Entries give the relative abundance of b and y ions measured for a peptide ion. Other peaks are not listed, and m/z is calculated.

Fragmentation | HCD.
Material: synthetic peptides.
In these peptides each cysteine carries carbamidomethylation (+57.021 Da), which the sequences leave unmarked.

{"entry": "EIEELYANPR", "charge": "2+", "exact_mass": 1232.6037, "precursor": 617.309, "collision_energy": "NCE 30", "ms2": [[175.119, 6, "y1"], [243.134, 19, "b2"], [272.172, 21, "y2"], [310.661, 1, "y5++"], [372.177, 12, "b3"], [386.215, 18, "y3"], [457.252, 51, "y4"], [501.219, 10, "b4"], [620.315, 100, "y5"], [733.399, 53, "y6"], [862.442, 40, "y7"], [991.484, 67, "y8"], [1104.568, 1, "y9"]]}

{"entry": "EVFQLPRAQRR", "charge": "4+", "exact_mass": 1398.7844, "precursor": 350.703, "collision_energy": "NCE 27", "ms2": [[175.119, 13, "y1"], [261.828, 3, "y6+++"], [299.523, 23, "y7+++"], [342.209, 34, "y8+++"], [391.232, 100, "y9+++"], [392.238, 28, "y6++"], [424.255, 2, "y10+++"], [448.780, 34, "y7++"], [512.810, 26, "y8++"], [530.316, 1, "y4"], [586.344, 4, "y9++"]]}

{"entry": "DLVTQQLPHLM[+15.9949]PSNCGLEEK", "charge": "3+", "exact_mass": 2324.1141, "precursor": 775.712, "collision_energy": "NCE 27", "ms2": [[147.113, 3, "y1"], [229.118, 100, "b2"], [276.155, 6, "y2"], [328.187, 28, "b3"], [405.198, 3, "y3"], [429.234, 12, "b4"], [517.235, 4, "y9++"], [518.282, 1, "y4"], [557.293, 2, "b5"], [575.304, 2, "y5"], [685.352, 3, "b6"], [715.824, 7, "y12++"], [735.334, 2, "y6"], [764.350, 53, "y13++"], [798.436, 4, "b7"], [820.892, 18, "y14++"], [849.377, 2, "y7"], [875.916, 6, "b15++"], [884.921, 24, "y15++"], [936.409, 1, "y8"], [948.951, 18, "y16++"], [999.475, 85, "y17++"], [1033.462, 18, "y9"], [1049.009, 18, "y18++"], [1180.497, 4, "y10"], [1293.581, 3, "y11"], [1430.640, 1, "y12"], [1527.693, 6, "y13"]]}

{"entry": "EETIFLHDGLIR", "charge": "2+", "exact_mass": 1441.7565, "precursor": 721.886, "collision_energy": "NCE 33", "ms2": [[175.119, 27, "y1"], [259.092, 27, "b2"], [288.203, 6, "y2"], [355.701, 23, "y6++"], [360.140, 37, "b3"], [401.287, 2, "y3"], [412.243, 11, "y7++"], [458.309, 61, "y4"], [473.224, 10, "b4"], [485.777, 24, "y8++"], [542.319, 10, "y9++"], [573.336, 39, "y5"], [592.843, 15, "y10++"], [620.293, 5, "b5"], [657.364, 6, "y11++"], [710.394, 100, "y6"], [823.478, 66, "y7"], [970.547, 99, "y8"], [985.463, 2, "b8"], [1083.631, 15, "y9"], [1184.679, 12, "y10"]]}

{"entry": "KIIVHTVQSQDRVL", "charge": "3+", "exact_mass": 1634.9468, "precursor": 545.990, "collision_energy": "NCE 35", "ms2": [[132.102, 10, "y1"], [231.170, 2, "y2"], [242.186, 9, "b2"], [296.202, 22, "b5++"], [346.726, 31, "b6++"], [355.270, 3, "b3"], [387.271, 30, "y3"], [396.261, 6, "b7++"], [454.339, 13, "b4"], [502.298, 22, "y4"], [591.398, 12, "b5"], [591.815, 54, "y10++"], [630.357, 22, "y5"], [641.349, 18, "y11++"], [692.445, 7, "b6"], [697.891, 31, "y12++"], [717.389, 90, "y6"], [754.433, 32, "y13++"], [791.514, 6, "b7"], [845.448, 100, "y7"], [944.516, 41, "y8"], [1045.564, 44, "y9"], [1182.623, 11, "y10"]]}

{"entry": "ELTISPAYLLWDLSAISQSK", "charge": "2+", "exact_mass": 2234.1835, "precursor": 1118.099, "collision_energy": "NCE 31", "ms2": [[147.113, 18, "y1"], [234.145, 26, "y2"], [344.182, 71, "b3"], [449.235, 100, "y4"], [457.266, 9, "b4"], [544.298, 14, "b5"], [562.320, 38, "y5"], [633.357, 42, "y6"], [712.388, 7, "b7"], [720.389, 50, "y7"], [833.473, 56, "y8"], [948.500, 68, "y9"], [1134.579, 91, "y10"], [1247.663, 69, "y11"], [1360.747, 29, "y12"], [1691.900, 71, "y15"], [1778.932, 19, "y16"], [1993.064, 11, "y18"]]}

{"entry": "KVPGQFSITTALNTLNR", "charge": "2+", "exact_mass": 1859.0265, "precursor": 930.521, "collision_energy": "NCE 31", "ms2": [[175.119, 6, "y1"], [503.294, 5, "y4"], [617.337, 7, "y5"], [730.421, 7, "y6"], [801.458, 21, "y7"], [816.939, 100, "y15++"], [866.473, 6, "y16++"], [902.505, 24, "y8"], [1003.553, 66, "y9"], [1116.637, 16, "y10"], [1203.669, 34, "y11"], [1350.738, 26, "y12"]]}

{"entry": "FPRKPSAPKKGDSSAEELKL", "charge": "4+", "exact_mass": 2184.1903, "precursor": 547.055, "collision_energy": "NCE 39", "ms2": [[132.102, 58, "y1"], [260.197, 100, "y2"], [265.166, 6, "b4++"], [313.692, 6, "b5++"], [373.281, 22, "y3"], [392.727, 13, "b7++"], [401.230, 16, "b3"], [437.251, 7, "b12+++"], [438.737, 6, "y8++"], [495.272, 17, "b14+++"], [502.324, 9, "y4"], [505.301, 13, "b9++"], [518.951, 19, "b15+++"], [529.325, 38, "b4"], [552.965, 7, "y16+++"], [604.979, 11, "b17+++"], [631.366, 16, "y5"], [655.372, 19, "b12++"], [698.888, 12, "b13++"], [701.383, 15, "y13++"], [702.403, 14, "y6"], [742.404, 21, "b14++"], [777.923, 30, "b15++"], [784.446, 56, "b7"], [842.444, 34, "b16++"], [876.467, 7, "y8"], [906.966, 34, "b17++"], [1009.594, 14, "b9"]]}